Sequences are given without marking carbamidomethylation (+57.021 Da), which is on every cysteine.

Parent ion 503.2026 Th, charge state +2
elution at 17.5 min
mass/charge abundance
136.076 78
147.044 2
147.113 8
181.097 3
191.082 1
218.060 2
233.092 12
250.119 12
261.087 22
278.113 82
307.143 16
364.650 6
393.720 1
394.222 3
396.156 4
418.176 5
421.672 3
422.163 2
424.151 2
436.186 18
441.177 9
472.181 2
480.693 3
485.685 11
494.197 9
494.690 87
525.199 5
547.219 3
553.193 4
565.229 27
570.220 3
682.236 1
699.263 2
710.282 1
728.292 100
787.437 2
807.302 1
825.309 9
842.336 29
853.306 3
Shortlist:
1) YNYEECK: 99%
Mods: only the fixed ones
Molecular formula: C43H60N10O16S
Calculated monoisotopic mass: 1004.3909 Da
Mass error: -0.3 ppm
Share of listed intensity explained: 90%
Backbone bonds with an ion: 6 of 6
Neutral mass: 1004.391 Da
Order not shown by the fragments: none
Fragment ions:
ion	m/z
y1 +K	147.113
y2 +C	307.143
y3 +E	436.186
y4 +E	565.229
y5 +Y	728.292
y5^2	364.650
y6 +N	842.336
y6^2	421.672
b2 +YN	278.113
b3 +Y	441.177
b4 +E	570.220
b5 +E	699.263
y3-H2O	418.176
y4-H2O	547.219
y5-H2O	710.282
y6-NH3	825.309
b2-NH3	261.087
b3-NH3	424.151
b4-NH3	553.193
b5-NH3	682.236
a2	250.119
prec-H2O^2	494.197
prec-NH3^2	494.690
imm Y	136.076

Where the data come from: Experimental condition: run type: standard. Precursor fragmentation: HCD. Source: synthetic peptides.